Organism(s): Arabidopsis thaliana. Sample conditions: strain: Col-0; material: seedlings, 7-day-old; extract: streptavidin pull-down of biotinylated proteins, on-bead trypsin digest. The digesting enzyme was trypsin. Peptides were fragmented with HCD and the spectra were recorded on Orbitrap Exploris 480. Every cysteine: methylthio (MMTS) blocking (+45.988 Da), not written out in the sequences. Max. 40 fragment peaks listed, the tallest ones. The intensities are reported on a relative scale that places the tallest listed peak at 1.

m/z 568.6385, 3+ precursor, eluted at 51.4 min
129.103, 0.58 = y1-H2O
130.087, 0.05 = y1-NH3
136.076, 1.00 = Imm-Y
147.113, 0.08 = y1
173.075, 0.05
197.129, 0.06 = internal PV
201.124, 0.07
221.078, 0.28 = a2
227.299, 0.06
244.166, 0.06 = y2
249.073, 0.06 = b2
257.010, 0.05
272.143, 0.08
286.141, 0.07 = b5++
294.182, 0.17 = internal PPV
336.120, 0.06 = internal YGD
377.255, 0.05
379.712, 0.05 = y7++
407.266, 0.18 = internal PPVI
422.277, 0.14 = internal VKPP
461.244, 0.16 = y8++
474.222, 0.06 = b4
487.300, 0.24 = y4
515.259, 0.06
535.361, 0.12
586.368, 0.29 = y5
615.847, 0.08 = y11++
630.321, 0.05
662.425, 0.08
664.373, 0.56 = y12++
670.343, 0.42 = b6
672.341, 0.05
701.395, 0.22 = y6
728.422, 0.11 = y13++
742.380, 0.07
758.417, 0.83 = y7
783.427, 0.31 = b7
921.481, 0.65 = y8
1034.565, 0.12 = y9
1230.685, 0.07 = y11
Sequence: CVKPPVIYGDVSRPK
Confidence: 0.99
Calculated monoisotopic mass: 1702.8899 Da
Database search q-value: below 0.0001
Measured neutral mass: 1702.894 Da